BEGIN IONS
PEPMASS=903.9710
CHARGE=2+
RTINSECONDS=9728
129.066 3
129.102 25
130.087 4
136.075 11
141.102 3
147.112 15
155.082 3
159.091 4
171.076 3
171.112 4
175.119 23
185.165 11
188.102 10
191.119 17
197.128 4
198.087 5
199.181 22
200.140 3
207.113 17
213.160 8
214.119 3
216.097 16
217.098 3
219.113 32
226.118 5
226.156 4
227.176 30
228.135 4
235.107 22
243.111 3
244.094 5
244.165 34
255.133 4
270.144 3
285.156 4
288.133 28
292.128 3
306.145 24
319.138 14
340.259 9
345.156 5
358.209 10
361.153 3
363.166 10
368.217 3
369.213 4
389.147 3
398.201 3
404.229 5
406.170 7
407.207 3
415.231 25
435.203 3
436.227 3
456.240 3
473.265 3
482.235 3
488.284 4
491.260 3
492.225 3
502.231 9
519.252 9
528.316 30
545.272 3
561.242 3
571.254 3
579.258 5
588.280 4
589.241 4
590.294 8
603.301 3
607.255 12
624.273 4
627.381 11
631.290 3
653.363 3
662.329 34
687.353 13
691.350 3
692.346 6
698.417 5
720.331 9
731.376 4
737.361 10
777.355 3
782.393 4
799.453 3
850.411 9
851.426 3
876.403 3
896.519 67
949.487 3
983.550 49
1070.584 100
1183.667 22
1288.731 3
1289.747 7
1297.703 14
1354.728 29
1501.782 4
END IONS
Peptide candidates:
- FASFGNLSSPTAVLGNPK: 99%
PTMs: none
Formula: C82H127N21O25
Calculated mass: 1805.9312 Da
Cleavages seen: 15 of 17
Specificity: one end was not made by the enzyme
Stretches of unproven order: F1-A2, P10-T11
Peak identities:
- 129.10: y1-H2O
- 130.09: y1-NH3
- 147.11: y1
- 171.11: AV internal
- 185.17: VL-CO internal
- 191.12: a2
- 200.14: NL-CO internal
- 207.11: SF-CO internal
- 213.16: VL internal
- 217.10: SF-H2O internal
- 219.11: b2
- 226.16: y2-H2O
- 228.14: NL internal
- 235.11: SF internal
- 244.17: y2
- 270.14: PTA internal
- 285.16: GNL internal
- 288.13: b3-H2O
- 292.13: SFG internal
- 306.15: b3
- 319.14: FGN internal
- 358.21: y3
- 363.17: ASFG internal
- 369.21: PTAV internal
- 398.20: y4-NH3
- 406.17: SFGN internal
- 415.23: y4
- 435.20: b4-H2O
- 492.23: b5-H2O
- 528.32: y5
- 607.26: b6-NH3
- 624.27: b6
- 627.38: y6
- 698.42: y7
- 720.33: b7-NH3
- 737.36: b7
- 896.52: y9
- 983.55: y10
- 1070.58: y11
- 1183.67: y12
- 1297.70: y13
- 1354.73: y14
- 1501.78: y15

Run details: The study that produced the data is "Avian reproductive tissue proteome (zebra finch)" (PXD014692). Taxon: Taeniopygia guttata. Proteins were cut into peptides with trypsin. The fragmentation method was HCD, and the measurements were made on Q Exactive.